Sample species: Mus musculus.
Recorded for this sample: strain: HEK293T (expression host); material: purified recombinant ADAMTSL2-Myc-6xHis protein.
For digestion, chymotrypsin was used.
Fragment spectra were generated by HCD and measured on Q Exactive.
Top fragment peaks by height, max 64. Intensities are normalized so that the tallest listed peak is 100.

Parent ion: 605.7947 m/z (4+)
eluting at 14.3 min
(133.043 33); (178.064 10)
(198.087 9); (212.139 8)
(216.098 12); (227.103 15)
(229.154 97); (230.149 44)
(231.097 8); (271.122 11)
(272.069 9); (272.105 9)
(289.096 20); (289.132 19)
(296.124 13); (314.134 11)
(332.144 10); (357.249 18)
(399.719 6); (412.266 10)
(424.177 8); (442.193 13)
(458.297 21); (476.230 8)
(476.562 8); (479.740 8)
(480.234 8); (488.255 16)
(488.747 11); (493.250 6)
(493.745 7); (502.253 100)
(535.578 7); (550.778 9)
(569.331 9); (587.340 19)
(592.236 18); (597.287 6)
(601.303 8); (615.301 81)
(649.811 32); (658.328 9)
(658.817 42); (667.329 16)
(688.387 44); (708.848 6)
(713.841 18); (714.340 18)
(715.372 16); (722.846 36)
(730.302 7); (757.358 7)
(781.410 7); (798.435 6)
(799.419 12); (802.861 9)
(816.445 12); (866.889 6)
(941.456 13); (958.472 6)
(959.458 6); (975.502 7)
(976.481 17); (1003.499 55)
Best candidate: C[Carbamidomethyl]KTSDGRVVPESQC[Carbamidomethyl]QTETKPL - 0.99
Molecular formula: C98H166N30O37S2; Calculated monoisotopic mass: 2419.1472 Da; Matched intensity: 85%; Protein: ADAMTS-like protein 2 (Adamtsl2, Q7TSK7); Organism: Mus musculus; Order not fixed by the main ion series: C1-K2, T3-D5, G6-V9, P20-L21
Fragment annotation:
a1	133.043
internal SQ-H2O	198.087
internal KT-H2O	212.139
internal SQ	216.098
internal PE	227.103
y2	229.154
internal KT	230.149
internal TE	231.097
b2-H2O	271.122
b2-NH3	272.105
internal QC[Carbamidomethyl]	289.096
b2	289.132
internal PES-H2O	296.124
internal PES	314.134
internal TET	332.144
y3	357.249
y7-H2O 2+	399.719
internal GRVV	412.266
internal PESQ	442.193
y4	458.297
y8-H2O 2+	479.740
y8-NH3 2+	480.234
b9-H2O 2+	493.250
b9 2+	502.253
b14 3+	535.578
b10 2+	550.778
y5-H2O	569.331
y5	587.340
b5	592.236
b11 2+	615.301
b12-H2O 2+	649.811
b12 2+	658.817
y6	688.387
b13-H2O 2+	713.841
b13-H2O 2+ iso1	714.340
b13 2+	722.846
y7-H2O	798.435
y7-NH3	799.419
b14 2+	802.861
y7	816.445
b15 2+	866.889
y8-H2O	958.472
y8-NH3	959.458
a9	975.502
y8	976.481
b9	1003.499